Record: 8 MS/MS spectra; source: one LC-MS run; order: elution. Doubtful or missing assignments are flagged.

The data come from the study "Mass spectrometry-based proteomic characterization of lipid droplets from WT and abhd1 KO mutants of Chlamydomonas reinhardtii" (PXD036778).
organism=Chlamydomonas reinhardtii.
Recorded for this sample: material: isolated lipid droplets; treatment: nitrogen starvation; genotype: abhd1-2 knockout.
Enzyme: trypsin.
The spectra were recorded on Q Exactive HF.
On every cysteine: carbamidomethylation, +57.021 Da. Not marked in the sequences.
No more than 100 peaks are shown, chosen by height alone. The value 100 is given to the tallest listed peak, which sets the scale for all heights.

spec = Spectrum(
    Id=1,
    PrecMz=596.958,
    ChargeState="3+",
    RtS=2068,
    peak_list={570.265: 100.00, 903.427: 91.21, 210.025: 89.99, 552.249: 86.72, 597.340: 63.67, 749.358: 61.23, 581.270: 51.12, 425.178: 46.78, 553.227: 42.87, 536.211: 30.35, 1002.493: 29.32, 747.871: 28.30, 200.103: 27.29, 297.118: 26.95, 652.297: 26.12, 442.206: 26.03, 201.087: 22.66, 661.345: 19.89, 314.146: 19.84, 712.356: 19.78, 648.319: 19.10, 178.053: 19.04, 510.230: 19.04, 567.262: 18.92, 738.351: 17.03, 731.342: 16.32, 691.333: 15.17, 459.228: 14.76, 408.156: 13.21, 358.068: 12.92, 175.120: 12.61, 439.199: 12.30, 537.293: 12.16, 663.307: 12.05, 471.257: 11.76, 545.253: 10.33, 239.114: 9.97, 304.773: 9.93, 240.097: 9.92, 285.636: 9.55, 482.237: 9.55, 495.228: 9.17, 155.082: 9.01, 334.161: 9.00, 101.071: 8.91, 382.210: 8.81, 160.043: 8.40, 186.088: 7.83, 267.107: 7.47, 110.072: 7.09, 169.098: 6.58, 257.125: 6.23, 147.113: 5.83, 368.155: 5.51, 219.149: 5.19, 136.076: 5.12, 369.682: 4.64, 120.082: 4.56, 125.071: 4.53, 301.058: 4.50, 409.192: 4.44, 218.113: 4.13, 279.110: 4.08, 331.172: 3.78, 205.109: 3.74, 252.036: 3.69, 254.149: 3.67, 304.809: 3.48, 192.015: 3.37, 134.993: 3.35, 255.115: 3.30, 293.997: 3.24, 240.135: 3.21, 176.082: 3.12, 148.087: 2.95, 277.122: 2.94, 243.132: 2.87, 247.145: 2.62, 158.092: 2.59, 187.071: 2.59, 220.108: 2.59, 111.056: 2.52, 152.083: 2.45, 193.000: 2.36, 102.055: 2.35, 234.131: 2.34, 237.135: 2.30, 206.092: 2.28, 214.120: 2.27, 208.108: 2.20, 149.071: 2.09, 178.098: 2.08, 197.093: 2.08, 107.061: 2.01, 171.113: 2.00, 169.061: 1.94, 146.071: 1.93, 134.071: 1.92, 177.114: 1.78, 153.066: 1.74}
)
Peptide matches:
1. QGQQQPAAAAEHTPGVQA, probability 85%
Peak identities: 218.11 y2, 471.26 y5, 186.09 b2, 314.15 b3, 442.21 b4, 570.27 b5, 738.35 b7, 200.10 y2-H2O, 201.09 y2-NH3, 482.24 y10-NH3++, 169.06 b2-NH3, 297.12 b3-NH3, 425.18 b4-NH3, 552.25 b5-H2O, 101.07 a1, 158.09 a2, 214.12 AAA internal, 240.14 PAA internal, 254.15 PGV internal, 368.16 EHT internal, 382.21 PGVQ internal, 102.06 imm(E), 110.07 imm(H)

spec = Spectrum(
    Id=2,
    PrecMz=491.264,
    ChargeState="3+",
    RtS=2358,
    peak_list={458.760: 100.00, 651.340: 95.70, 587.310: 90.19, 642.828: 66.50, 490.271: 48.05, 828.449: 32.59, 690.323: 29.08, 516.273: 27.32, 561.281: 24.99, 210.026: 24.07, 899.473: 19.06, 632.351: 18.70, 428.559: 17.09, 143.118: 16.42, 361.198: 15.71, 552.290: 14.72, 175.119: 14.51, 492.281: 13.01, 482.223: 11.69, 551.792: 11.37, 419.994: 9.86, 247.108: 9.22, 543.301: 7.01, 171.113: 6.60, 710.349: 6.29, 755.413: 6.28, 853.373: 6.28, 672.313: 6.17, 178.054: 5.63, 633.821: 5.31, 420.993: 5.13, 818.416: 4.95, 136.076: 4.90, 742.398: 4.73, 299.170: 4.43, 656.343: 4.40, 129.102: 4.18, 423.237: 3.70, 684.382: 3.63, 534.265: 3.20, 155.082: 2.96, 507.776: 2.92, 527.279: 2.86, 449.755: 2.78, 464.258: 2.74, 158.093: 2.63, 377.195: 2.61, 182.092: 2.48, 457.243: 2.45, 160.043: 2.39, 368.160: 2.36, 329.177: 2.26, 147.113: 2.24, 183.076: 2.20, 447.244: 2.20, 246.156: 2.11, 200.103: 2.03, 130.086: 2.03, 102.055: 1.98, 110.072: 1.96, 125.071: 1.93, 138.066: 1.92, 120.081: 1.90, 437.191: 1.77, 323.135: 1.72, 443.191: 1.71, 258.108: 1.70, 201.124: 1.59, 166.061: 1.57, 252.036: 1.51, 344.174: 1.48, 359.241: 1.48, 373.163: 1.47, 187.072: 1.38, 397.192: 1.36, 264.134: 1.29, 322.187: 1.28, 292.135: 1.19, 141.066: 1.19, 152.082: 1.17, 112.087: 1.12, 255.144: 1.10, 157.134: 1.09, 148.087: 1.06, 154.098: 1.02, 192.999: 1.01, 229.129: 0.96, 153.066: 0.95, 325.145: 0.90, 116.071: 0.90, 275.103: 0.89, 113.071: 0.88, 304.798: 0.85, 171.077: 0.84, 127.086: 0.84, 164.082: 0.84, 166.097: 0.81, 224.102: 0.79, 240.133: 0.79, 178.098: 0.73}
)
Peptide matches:
1. AVQAADAGRAW[+15.9949]LAR, probability 75%
Peak identities: 175.12 y1, 246.16 y2, 359.24 y3, 632.35 y5, 423.24 y7++, 458.76 y8++, 516.27 y9++, 551.79 y10++, 587.31 y11++, 651.34 y12++, 171.11 b2, 299.17 b3, 158.09 y1-NH3, 229.13 y2-NH3, 543.30 y4-H2O, 828.45 y7-NH3, 642.83 y12-NH3++, 143.12 a2, 187.07 AD internal, 200.10 QA internal, 258.11 AAD internal, 112.09 imm(R-NH3), 552.29 y10++ isotope

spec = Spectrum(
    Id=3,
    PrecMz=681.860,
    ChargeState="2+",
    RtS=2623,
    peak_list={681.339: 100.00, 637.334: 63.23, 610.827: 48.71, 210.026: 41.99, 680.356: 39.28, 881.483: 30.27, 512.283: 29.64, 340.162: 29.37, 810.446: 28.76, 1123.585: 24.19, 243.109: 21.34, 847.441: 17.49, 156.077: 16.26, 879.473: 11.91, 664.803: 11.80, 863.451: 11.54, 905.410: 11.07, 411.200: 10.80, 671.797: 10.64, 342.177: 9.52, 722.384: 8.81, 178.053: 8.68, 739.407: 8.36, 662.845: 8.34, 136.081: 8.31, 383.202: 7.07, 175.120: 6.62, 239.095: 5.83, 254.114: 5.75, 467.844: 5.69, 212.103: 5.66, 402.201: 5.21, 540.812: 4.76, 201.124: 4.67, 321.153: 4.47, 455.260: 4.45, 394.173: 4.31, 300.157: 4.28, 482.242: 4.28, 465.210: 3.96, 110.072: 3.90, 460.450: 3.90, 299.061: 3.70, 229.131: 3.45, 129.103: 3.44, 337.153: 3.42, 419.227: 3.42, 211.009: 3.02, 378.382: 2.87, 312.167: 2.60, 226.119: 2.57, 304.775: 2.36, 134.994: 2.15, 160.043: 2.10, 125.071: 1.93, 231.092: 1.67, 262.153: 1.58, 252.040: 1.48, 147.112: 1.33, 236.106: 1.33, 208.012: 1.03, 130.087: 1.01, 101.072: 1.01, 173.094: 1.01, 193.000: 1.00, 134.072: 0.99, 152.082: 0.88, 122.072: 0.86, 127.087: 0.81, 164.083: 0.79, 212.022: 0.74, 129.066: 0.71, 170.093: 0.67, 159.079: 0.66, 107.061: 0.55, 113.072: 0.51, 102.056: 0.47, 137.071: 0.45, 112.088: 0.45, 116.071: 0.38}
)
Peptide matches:
1. AAPGGQAAQVGLVSH, probability 99%
Peak identities: 156.08 y1, 243.11 y2, 342.18 y3, 455.26 y4, 512.28 y5, 739.41 y7, 810.45 y8, 881.48 y9, 1123.59 y12, 610.83 y13++, 722.38 y7-NH3, 637.33 y14-H2O++, 125.07 b2-H2O, 465.21 b6-NH3, 212.10 PGG internal, 226.12 APG internal, 340.16 PGGQ internal, 411.20 PGGQA internal, 101.07 imm(Q), 110.07 imm(H)

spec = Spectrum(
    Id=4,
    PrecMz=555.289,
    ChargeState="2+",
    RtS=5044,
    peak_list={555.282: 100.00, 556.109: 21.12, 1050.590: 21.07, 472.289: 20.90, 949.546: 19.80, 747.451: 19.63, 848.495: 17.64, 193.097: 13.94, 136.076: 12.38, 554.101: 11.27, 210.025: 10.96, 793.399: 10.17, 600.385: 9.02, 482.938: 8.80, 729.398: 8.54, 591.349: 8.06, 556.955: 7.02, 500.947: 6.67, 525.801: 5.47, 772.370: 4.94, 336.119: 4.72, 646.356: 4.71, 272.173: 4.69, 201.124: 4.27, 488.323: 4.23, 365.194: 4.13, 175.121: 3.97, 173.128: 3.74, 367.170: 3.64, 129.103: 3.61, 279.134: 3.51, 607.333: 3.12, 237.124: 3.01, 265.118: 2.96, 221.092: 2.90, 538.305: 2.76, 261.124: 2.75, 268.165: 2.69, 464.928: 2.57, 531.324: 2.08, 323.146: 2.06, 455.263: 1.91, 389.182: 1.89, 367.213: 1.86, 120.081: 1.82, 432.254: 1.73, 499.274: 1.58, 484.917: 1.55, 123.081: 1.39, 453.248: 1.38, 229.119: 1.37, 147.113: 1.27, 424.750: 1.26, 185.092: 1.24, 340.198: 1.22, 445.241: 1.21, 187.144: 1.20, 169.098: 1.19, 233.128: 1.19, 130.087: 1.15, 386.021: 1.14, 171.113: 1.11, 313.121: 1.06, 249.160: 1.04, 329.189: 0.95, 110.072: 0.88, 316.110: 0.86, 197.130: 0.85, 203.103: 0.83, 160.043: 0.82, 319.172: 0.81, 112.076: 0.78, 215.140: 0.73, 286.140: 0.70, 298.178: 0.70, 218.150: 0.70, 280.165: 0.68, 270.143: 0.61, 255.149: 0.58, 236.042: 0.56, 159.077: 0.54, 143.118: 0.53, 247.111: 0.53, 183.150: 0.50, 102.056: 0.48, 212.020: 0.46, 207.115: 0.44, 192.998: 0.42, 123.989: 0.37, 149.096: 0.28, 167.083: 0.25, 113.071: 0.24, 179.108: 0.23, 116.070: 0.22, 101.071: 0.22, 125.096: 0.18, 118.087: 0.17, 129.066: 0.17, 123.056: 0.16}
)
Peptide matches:
1. TTLM[+15.9949]DVLSGR as its M+1 isotope, probability 90%
Peak identities: 175.12 y1, 319.17 y3, 432.25 y4, 531.32 y5, 646.36 y6, 793.40 y7, 203.10 b2, 185.09 b2-H2O, 298.18 b3-H2O

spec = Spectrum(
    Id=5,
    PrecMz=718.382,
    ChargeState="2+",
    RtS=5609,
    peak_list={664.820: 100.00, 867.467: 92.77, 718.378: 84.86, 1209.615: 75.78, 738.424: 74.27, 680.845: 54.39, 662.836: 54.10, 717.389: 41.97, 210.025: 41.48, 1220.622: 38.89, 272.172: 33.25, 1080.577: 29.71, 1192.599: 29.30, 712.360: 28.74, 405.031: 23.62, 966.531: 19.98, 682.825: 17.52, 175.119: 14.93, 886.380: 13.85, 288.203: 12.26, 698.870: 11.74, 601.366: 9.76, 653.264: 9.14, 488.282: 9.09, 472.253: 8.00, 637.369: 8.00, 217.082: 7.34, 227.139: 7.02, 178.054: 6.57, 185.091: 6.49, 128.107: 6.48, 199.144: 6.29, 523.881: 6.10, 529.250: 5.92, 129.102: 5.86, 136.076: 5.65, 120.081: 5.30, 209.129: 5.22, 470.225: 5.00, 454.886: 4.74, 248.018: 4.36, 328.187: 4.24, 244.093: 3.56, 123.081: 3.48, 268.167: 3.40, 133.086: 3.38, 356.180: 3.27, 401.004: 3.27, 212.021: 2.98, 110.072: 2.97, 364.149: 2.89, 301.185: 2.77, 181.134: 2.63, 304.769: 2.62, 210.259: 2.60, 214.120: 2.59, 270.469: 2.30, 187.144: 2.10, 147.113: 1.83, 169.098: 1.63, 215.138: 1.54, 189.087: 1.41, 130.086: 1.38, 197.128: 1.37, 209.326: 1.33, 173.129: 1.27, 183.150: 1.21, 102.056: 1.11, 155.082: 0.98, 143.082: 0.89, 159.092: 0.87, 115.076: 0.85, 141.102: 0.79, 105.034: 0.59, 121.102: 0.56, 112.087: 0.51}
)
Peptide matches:
1. [+42.0106]-LAENVEHLAELR, probability 70%
Peak identities: 175.12 y1, 288.20 y2, 488.28 y4, 601.37 y5, 738.42 y6, 867.47 y7, 966.53 y8, 1080.58 y9, 1209.62 y10, 227.14 b2, 356.18 b3, 470.23 b4, 1192.60 y10-NH3, 209.13 b2-H2O, 128.11 a1, 199.14 a2, 328.19 a3, 718.38 parent++, 214.12 NV internal, 244.09 EN internal, 102.06 imm(E), 110.07 imm(H), 112.09 imm(R-NH3)

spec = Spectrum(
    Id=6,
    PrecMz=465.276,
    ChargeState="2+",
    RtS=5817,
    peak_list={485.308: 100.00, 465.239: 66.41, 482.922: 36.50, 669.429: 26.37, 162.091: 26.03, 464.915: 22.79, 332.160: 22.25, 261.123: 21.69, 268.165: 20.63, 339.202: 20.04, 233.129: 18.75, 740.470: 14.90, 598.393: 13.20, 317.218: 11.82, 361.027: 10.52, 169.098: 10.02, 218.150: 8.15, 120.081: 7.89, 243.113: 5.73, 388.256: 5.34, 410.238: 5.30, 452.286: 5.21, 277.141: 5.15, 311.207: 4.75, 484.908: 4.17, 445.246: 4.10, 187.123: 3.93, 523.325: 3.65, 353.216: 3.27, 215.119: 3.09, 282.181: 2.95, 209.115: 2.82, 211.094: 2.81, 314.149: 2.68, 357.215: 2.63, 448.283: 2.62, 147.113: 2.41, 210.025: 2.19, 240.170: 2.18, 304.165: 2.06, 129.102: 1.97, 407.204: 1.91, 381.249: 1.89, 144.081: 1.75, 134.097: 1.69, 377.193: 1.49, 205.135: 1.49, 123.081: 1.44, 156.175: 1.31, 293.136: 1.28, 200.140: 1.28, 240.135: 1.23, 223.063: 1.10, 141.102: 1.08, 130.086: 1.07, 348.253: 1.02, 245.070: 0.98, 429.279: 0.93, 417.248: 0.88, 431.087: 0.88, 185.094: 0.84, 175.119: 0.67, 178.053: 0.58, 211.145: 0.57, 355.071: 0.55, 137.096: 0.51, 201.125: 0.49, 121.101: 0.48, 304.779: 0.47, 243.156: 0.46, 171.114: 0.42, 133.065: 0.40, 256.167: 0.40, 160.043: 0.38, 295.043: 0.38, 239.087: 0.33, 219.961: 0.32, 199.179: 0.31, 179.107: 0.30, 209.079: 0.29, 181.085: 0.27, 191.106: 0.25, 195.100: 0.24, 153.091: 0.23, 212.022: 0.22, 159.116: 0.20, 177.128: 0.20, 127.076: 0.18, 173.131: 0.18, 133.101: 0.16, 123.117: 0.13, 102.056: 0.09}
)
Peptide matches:
1. [+42.0106]-FAAIPAVAK, probability 85%
Peak identities: 147.11 y1, 218.15 y2, 317.22 y3, 388.26 y4, 485.31 y5, 243.16 y5++, 598.39 y6, 669.43 y7, 740.47 y8, 261.12 b2, 332.16 b3, 445.25 b4, 129.10 y1-H2O, 130.09 y1-NH3, 200.14 y2-H2O, 201.13 y2-NH3, 243.11 b2-H2O, 314.15 b3-H2O, 162.09 a1, 233.13 a2, 304.17 a3, 417.25 a4, 141.10 PA-CO internal, 169.10 PA internal, 171.11 AV internal, 211.15 IP internal, 256.17 AAI internal, 268.17 PAV internal, 282.18 AIP internal, 339.20 PAVA internal, 353.22 AAIP internal, 381.25 IPAV internal, 120.08 imm(F)

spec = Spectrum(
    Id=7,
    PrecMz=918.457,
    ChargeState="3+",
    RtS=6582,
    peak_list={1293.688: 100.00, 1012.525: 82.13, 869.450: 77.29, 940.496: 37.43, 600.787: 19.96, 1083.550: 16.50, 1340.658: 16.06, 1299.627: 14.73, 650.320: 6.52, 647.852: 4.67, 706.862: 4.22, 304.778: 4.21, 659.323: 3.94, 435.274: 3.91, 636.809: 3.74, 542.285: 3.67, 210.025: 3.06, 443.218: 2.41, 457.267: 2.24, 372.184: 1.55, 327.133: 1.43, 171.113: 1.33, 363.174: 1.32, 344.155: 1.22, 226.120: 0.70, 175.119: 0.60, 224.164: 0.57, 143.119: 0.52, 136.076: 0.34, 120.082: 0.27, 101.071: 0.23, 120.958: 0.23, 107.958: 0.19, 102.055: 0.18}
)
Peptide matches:
1. KAHEYVEQSQVIEEAAAPLSAYYR as its M+1 isotope, probability 90%
Peak identities: 175.12 y1, 659.32 y5, 869.45 y7, 940.50 y8, 1340.66 y12, 600.79 b10++, 1299.63 b11, 650.32 b11++, 706.86 b12++, 327.13 YY internal, 344.16 QSQ internal, 101.07 imm(Q), 102.06 imm(E), 136.08 imm(Y)

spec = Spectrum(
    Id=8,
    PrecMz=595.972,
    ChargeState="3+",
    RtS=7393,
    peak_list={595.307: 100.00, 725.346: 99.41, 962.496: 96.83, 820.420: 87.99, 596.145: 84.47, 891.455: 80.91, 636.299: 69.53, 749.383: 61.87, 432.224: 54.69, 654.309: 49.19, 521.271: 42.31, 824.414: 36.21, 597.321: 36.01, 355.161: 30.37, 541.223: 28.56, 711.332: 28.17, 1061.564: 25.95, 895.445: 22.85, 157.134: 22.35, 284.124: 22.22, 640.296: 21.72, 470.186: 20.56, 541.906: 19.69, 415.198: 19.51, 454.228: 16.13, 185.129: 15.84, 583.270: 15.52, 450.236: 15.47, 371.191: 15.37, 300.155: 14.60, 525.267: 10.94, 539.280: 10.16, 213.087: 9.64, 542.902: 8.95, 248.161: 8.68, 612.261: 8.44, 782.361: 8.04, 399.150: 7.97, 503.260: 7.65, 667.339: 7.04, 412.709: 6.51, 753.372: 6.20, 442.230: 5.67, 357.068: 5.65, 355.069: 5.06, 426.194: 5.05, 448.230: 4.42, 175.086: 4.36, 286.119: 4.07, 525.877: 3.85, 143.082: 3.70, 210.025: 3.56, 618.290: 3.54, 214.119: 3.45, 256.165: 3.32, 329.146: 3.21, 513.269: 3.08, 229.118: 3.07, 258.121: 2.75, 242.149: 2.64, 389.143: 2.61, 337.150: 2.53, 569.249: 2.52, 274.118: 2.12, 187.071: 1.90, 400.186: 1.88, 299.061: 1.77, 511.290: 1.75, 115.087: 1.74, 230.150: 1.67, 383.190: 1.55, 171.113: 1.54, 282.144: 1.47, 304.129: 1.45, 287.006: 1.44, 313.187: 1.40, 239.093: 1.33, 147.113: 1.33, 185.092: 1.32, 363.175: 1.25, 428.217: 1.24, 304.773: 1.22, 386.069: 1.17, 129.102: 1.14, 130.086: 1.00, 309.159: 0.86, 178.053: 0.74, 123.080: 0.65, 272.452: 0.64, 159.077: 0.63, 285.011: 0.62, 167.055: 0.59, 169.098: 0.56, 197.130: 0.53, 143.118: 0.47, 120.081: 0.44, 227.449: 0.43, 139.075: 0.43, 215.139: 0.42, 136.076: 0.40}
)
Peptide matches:
1. ALADPDAAVAAALDAW[+15.9949]TK, probability 75%
Peak identities: 147.11 y1, 248.16 y2, 450.24 y3, 521.27 y4, 636.30 y5, 749.38 y6, 820.42 y7, 891.46 y8, 962.50 y9, 1061.56 y10, 185.13 b2, 256.17 b3, 371.19 b4, 583.27 b6, 654.31 b7, 725.35 b8, 824.41 b9, 895.45 b10, 129.10 y1-H2O, 130.09 y1-NH3, 230.15 y2-H2O, 432.22 y3-H2O, 503.26 y4-H2O, 618.29 y5-H2O, 157.13 a2, 115.09 AA-CO internal, 143.08 AA internal, 143.12 AV-CO internal, 159.08 AD-CO internal, 171.11 AV internal, 185.09 DP-CO internal, 187.07 AD internal, 213.09 DP internal, 214.12 AAA internal, 229.12 LD internal, 242.15 AAV internal, 274.12 AW[+15.9949] internal, 284.12 ADP internal, 286.12 W[+15.9949]T-H2O internal, 300.16 LAD internal, 304.13 W[+15.9949]T internal, 313.19 AAVA internal, 355.16 PDAA internal, 389.14 DAW[+15.9949] internal, 399.15 ADPD internal, 454.23 PDAAV internal, 525.27 PDAAVA internal